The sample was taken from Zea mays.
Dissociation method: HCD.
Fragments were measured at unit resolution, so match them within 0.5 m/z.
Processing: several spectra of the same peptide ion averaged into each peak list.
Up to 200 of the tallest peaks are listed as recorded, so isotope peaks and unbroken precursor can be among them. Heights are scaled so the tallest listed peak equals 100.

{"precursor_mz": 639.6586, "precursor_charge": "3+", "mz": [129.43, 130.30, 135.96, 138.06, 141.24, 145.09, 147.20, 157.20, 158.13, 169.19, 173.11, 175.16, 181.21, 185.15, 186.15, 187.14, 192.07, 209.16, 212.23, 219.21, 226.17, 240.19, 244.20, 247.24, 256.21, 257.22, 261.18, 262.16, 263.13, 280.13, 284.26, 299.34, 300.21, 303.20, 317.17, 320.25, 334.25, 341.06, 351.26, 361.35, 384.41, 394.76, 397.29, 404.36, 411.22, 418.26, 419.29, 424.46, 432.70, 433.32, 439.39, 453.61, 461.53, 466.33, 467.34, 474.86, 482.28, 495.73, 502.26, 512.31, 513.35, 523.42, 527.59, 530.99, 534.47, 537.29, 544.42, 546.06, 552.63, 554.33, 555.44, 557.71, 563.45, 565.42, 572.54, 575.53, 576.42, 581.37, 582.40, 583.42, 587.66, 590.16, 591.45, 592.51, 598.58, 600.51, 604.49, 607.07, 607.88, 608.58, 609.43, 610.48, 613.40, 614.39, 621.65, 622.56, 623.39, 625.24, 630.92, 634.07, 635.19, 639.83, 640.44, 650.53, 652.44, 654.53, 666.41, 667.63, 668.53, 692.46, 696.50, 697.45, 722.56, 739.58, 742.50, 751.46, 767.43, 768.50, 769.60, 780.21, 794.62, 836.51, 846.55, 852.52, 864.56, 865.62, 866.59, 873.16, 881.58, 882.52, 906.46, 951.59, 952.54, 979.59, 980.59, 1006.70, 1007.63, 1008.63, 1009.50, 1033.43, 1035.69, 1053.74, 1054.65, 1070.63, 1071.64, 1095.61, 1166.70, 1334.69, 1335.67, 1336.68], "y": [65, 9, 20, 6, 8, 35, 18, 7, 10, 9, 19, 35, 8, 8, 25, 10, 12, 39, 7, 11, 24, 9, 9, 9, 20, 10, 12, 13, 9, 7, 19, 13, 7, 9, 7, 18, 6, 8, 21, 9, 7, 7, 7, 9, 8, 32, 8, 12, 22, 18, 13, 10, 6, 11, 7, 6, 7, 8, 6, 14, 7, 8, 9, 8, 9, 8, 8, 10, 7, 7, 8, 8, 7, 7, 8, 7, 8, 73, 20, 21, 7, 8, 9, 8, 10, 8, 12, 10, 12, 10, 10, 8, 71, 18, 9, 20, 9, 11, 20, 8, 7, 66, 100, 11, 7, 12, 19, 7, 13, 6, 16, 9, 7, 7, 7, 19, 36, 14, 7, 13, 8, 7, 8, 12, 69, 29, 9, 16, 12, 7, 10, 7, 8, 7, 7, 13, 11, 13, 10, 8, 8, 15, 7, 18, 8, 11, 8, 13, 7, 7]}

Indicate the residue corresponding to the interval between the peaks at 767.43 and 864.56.
The distance between the peaks is 97.13, which fits the residue mass of proline (P), 97.05.

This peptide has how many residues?
Its length is 19 residues.

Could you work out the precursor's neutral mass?
1915.954 Da, which is the difference m/z − 1.00728 multiplied by 3.

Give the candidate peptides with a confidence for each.
TAGKPKPAASGSPWYGADR
Estimated probability: 99%

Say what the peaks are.
| m/z | ion |
|---|---|
| 581.37 | y5+ |
| 864.56 | y7+ |
| 767.43 | y6+ |
| 145.09 | a2+ |
| 175.16 | y1+ |
| 418.26 | y4+ |
| 865.62 | y7+ isotope |
| 583.42 | b6+ |
| 582.40 | y5+ isotope |
| 173.11 | b2+ |
| 751.46 | b8+ |
| 873.16 | y17++ |
| 768.50 | y6+ isotope |
| 1334.69 | y13+ |
| 1095.61 | y10+ |
| 158.13 | y1-NH3+ |
| 419.29 | y4+ isotope |
| 1335.67 | y13+ isotope |
| 565.42 | b6-H2O+ |
| 157.20 | y1-H2O+ |

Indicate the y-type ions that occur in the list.
y1, y4, y5, y6, y7, y10, y13 and y17.

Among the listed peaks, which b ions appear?
b2, b6 and b8.

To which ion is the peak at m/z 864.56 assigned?
The annotation at m/z 864.56 is y7+, which stands for the last 7 residues (PWYGADR), charge 1+.